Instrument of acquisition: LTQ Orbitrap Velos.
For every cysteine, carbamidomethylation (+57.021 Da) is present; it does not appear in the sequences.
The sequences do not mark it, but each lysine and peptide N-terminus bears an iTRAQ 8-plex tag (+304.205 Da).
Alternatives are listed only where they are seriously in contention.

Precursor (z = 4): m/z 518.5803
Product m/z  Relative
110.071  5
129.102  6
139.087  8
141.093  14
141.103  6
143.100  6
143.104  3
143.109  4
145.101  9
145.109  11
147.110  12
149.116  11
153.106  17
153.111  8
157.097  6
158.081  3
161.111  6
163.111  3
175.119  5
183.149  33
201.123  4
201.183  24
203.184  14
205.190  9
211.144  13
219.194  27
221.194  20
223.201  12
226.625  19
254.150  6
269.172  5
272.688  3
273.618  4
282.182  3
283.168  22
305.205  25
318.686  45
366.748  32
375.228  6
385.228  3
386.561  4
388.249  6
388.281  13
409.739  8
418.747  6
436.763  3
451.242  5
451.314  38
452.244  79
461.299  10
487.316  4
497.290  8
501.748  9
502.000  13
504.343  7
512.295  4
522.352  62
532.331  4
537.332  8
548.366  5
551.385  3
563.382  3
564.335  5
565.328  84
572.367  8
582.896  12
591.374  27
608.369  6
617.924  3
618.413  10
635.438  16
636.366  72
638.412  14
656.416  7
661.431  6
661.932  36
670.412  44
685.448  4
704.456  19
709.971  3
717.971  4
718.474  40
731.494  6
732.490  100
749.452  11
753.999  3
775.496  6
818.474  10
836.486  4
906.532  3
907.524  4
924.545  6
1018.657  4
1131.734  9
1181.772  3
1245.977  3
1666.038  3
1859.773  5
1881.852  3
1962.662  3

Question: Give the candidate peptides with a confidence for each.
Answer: M(ox)LALSAKPIAK (high)

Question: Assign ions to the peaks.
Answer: 732.49 [y4], 565.33 [b2], 452.24 [b1], 636.37 [b3], 522.35 [y2], 670.41 [b7(2+)], 718.47 [y8(2+)], 451.31 [y1], 661.93 [y7(2+)], 183.15 [internal-PI-CO], 366.75 [y4(2+)], 591.37 [internal-SAK], 704.46 [internal-LSAK], 635.44 [y3], 211.14 [internal-PI], 582.90 [y5(2+)], 749.45 [b4], 818.47 [b5-H2O], 618.41 [y6(2+)], 537.33 [a2], 572.37 [b3-CH4SO], 504.34 [y2-H2O], 608.37 [a3], 836.49 [b5], 201.12 [internal-LS], 907.52 [b6], 685.45 [b4-CH4SO], 754.00 [y9(2+)], 709.97 [y8-NH3(2+)], 282.18 [internal-PIA]

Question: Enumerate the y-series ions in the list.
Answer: y1, y2, y3, y4, y5, y6, y7, y8 and y9.

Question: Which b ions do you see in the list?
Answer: b1, b2, b3, b4, b5, b6 and b7.

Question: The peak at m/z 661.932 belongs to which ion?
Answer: You are looking at y7(2+) at m/z 661.932, which corresponds to the last 7 residues (SAKPIAK), charge 2+.

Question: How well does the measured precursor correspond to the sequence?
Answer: The error is -4.0 ppm, given a calculated m/z of 518.5824.